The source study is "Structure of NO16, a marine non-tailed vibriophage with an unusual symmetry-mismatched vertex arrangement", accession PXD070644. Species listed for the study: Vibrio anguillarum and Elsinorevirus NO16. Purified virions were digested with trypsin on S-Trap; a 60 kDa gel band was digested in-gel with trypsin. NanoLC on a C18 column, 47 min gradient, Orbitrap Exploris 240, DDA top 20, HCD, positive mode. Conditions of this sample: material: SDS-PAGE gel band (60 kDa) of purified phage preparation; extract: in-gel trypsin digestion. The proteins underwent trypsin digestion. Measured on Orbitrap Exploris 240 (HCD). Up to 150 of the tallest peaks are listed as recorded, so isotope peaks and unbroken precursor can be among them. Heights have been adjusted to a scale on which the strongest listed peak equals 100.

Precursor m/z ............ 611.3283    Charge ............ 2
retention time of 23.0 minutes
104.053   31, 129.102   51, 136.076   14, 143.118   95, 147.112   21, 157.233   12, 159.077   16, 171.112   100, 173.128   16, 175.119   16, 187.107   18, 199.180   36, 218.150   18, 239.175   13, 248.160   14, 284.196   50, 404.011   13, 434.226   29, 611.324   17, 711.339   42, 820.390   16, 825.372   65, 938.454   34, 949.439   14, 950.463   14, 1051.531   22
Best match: AVLINGGYSEAK [0.99]
PTMs: none; Theoretical neutral mass: 1220.6401 Da; Bond coverage: 7 of 11; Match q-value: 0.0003; From protein: DNA-directed RNA polymerase subunit beta (rpoB, A0A1Q1L9C9); Organism: Vibrio anguillarum; Measured neutral mass: 1220.642 Da
Assigned peaks:
- 129.102: y1-H2O
- 136.076: imm Y
- 143.118: a2
- 147.112: y1
- 171.112: b2
- 218.150: y2
- 284.196: b3
- 434.226: y4
- 611.324: precursor++
- 711.339: y7
- 825.372: y8
- 938.454: y9
- 1051.531: y10